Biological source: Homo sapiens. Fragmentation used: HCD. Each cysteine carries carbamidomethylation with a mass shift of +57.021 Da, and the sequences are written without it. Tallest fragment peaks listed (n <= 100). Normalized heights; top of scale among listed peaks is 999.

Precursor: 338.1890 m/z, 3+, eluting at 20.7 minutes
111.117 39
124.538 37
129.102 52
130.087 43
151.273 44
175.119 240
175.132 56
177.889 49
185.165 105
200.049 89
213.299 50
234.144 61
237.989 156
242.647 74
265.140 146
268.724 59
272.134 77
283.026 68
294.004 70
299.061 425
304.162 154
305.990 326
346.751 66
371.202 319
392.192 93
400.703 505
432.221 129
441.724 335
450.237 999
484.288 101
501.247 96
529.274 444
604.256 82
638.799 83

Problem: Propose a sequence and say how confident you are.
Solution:
* LVRDPQER 99%

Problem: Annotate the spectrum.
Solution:
175.119: y1
185.165: a2
242.647: b4^2
265.140: y4^2
272.134: int RD
304.162: y2
371.202: int VRD
392.192: y6-NH3^2
400.703: y6^2
432.221: y3
441.724: y7-NH3^2
450.237: y7^2
484.288: b4
529.274: y4

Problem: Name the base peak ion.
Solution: mz=450.237; ion=y7^2; description=the last 7 residues (VRDPQER), charge 2+

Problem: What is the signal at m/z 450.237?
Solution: At m/z 450.237 the ion is y7^2, which denotes the last 7 residues (VRDPQER), charge 2+.

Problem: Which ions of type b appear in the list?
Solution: b4.